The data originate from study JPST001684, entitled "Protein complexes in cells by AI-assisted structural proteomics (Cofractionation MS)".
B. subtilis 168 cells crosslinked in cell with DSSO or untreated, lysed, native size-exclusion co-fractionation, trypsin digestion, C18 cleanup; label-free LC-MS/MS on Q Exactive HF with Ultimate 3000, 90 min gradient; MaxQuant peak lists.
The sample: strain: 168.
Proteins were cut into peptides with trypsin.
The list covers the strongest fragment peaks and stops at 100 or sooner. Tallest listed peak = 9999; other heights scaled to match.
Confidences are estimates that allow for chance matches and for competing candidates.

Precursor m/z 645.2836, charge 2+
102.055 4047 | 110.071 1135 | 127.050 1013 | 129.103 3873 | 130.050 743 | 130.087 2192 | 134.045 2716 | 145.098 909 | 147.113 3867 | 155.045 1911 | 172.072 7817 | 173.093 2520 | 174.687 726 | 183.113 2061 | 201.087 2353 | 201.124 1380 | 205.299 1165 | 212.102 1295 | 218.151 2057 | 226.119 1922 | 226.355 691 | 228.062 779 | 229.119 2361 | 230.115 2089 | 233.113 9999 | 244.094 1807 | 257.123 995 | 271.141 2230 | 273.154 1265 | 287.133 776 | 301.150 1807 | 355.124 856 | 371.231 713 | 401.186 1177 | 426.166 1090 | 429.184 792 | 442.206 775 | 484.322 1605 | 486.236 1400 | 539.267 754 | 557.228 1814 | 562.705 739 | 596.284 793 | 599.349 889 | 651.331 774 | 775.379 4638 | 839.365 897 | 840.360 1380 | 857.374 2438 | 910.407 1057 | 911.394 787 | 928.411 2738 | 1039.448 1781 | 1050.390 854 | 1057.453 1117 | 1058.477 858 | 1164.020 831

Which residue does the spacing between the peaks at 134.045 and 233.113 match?
For a gap of 99.068, the match is valine (V), with residue mass 99.068.

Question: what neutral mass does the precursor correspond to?
It comes to 1288.553 Da, via (m/z − 1.00728) × 2.

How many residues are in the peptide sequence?
A total of 13 residues.

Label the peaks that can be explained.
134.045 y1 +D; 233.113 y2 +V; 173.093 b2 +AT; 230.115 b3 +G; 301.150 b4 +A; 486.236 b6 +GQ; 857.374 b9 +QDQ; 928.411 b10 +A; 1057.453 b11 +E; 212.102 b3-H2O; 596.284 b7-H2O; 839.365 b9-H2O; 910.407 b10-H2O; 911.394 b10-NH3; 1039.448 b11-H2O; 145.098 a2; 273.154 a4; 257.123 int(AGQ); 287.133 int(TGAG); 102.055 E immonium

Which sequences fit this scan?
ATGAGQQDQAEVD (0.99)

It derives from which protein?
Dihydrolipoyllysine-residue acetyltransferase component of pyruvate dehydrogenase complex (pdhC, P21883), residues 123 to 135.

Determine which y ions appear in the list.
y1 and y2.

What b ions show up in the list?
b2, b3, b4, b6, b9, b10 and b11.